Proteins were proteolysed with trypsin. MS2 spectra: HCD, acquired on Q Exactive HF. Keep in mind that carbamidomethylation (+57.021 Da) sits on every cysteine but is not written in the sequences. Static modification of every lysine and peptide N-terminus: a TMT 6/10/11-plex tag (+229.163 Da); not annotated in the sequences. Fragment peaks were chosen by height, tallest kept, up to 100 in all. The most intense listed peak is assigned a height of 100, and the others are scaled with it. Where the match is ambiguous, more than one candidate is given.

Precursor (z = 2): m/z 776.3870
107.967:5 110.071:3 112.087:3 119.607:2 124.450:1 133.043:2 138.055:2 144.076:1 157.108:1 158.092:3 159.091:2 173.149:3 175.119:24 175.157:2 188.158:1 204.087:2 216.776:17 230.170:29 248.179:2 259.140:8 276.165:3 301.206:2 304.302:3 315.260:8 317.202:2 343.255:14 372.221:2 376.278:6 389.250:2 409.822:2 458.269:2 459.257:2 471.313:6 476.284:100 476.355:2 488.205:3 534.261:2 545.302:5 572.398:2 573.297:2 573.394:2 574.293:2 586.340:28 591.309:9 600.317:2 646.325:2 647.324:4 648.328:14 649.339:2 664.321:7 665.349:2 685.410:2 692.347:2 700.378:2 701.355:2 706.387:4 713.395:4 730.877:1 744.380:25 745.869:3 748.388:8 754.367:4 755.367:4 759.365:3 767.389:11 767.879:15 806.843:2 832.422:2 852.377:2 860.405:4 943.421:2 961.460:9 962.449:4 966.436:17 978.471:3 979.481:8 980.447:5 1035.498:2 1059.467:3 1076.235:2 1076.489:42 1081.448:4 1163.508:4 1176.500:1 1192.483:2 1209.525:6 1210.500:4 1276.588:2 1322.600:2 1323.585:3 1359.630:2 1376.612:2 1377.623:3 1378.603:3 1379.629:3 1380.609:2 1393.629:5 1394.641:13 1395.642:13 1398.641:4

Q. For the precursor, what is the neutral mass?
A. M = (m/z − 1.00728) × 2 = 1550.759 Da.

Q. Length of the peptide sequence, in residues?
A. 11 residues in total.

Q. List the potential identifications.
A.
* LQDNCTN(+0.98)SITR - 0.99

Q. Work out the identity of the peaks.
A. 175.12 = y1; 276.17 = y2; 389.25 = y3; 476.28 = y4; 591.31 = y5; 692.35 = y6; 852.38 = y7; 966.44 = y8; 1081.45 = y9; 1209.53 = y10; 343.26 = b1; 471.31 = b2; 586.34 = b3; 700.38 = b4; 860.41 = b5; 961.46 = b6; 1076.49 = b7; 1163.51 = b8; 1276.59 = b9; 157.11 = y1-H2O; 158.09 = y1-NH3; 259.14 = y2-NH3; 372.22 = y3-NH3; 458.27 = y4-H2O; 459.26 = y4-NH3; 573.30 = y5-H2O; 574.29 = y5-NH3; 1192.48 = y10-NH3; 1059.47 = b7-NH3; 1359.63 = b10-H2O; 315.26 = a1; 832.42 = a5; 767.39 = precursor-H2O^2; 767.88 = precursor-NH3^2; 112.09 = immonium R-NH3; 133.04 = immonium C(cam); 230.17 = intact tag

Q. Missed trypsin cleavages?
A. No missed cleavages.

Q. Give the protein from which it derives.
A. Transmembrane protein 120A (Tmem120a, Q5HZE2), residues 43 to 53; it is shared, with other genes numbering 1.